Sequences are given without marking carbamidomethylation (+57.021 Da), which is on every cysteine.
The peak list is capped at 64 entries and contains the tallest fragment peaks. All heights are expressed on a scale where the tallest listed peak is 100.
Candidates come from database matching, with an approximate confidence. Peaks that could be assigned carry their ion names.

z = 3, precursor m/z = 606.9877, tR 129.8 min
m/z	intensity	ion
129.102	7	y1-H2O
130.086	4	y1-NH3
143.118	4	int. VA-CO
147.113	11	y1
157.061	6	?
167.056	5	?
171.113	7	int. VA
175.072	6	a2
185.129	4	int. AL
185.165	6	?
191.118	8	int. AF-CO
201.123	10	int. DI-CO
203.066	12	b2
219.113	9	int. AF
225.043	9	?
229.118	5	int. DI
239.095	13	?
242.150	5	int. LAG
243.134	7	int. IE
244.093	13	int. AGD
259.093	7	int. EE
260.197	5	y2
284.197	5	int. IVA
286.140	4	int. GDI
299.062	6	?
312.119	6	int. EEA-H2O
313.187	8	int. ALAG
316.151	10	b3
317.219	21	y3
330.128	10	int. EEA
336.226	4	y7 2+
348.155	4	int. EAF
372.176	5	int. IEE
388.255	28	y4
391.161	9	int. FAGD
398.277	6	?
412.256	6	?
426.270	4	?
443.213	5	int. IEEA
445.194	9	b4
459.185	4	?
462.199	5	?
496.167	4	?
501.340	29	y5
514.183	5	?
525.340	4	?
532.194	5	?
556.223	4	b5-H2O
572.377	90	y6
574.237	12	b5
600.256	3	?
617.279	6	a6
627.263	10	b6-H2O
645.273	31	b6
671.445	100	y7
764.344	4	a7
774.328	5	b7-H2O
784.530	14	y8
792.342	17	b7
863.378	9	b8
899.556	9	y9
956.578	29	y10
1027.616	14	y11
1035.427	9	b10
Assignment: SDIEEAFAGDIVALAGLK (99%)
Mods: none
Formula: C81H131N19O28
Calculated mass: 1817.9411 Da
Mass error: +0.1 ppm
Backbone bonds with an ion: 16 of 17

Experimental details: Digestion was done with trypsin. Instrument for these spectra: Q Exactive.